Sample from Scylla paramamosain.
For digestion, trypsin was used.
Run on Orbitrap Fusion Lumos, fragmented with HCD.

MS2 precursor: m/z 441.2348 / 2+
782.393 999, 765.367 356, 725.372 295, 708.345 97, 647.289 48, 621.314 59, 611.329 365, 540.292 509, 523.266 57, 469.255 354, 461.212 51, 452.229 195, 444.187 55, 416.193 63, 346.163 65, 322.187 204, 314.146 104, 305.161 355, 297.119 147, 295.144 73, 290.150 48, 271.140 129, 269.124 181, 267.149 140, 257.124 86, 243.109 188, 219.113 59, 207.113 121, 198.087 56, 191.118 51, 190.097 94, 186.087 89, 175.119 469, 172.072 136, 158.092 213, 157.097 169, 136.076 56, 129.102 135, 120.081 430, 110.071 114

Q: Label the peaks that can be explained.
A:
mz,ion
120.08,imm(F)
129.10,a2
157.10,b2
158.09,y1-NH3
172.07,internal GN
175.12,y1
186.09,internal NA
191.12,internal AF-CO
219.11,internal AF
243.11,internal GNA
257.12,internal NAA
267.15,internal FF-CO
271.14,b3
290.15,internal AAF
295.14,internal FF
305.16,y2-NH3
314.15,internal GNAA
322.19,y2
452.23,y3-NH3
469.26,y3
523.27,y4-NH3
540.29,y4
611.33,y5
708.35,y6-NH3
725.37,y6
765.37,y7-NH3
782.39,y7

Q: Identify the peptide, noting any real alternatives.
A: VGNAAFFR [firm, 99%]

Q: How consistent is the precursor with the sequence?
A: The calculated value is m/z 441.2350, and the resulting error is -0.6 ppm.

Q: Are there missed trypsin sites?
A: None present.